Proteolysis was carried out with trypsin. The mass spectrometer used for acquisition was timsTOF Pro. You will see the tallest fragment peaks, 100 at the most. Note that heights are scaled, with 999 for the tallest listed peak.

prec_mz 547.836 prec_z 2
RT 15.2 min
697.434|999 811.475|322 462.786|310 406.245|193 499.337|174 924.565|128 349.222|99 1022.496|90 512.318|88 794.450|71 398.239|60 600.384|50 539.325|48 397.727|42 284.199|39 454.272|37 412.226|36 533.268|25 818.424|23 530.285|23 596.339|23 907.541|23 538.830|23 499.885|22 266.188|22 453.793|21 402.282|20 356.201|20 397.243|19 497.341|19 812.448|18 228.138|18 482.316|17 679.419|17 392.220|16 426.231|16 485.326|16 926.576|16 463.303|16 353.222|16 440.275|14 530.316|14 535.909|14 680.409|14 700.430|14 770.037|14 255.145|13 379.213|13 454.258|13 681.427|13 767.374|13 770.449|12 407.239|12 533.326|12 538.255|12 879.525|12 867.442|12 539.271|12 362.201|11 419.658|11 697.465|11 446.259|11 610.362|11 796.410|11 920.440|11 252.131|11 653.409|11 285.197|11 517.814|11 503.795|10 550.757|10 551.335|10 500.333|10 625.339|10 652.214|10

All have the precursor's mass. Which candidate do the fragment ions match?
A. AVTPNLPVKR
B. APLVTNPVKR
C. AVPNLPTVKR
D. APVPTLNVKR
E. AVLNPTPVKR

Final answer: E, AVLNPTPVKR. Matching the b and y ions to the spectrum gives 6 for A, 5 for B, 5 for C, 3 for D and 13 for E.

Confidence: firm
Fragment matches: 266.188 [b3-H2O+]; 284.199 [b3+]; 349.222 [y6++]; 397.243 [y7-H2O++]; 397.727 [y7-NH3++]; 398.239 [b4+]; 402.282 [y3+]; 406.245 [y7++]; 426.231 [int. LNPT]; 454.272 [y8-NH3++]; 462.786 [y8++]; 482.316 [y4-NH3+]; 499.337 [y4+]; 512.318 [y9++]; 538.830 [precursor-H2O++]; 539.325 [precursor-NH3++]; 596.339 [b6+]; 600.384 [y5+]; 679.419 [y6-H2O+]; 680.409 [y6-NH3+]; 697.434 [y6+]; 794.450 [y7-NH3+]; 811.475 [y7+]; 907.541 [y8-NH3+]; 924.565 [y8+]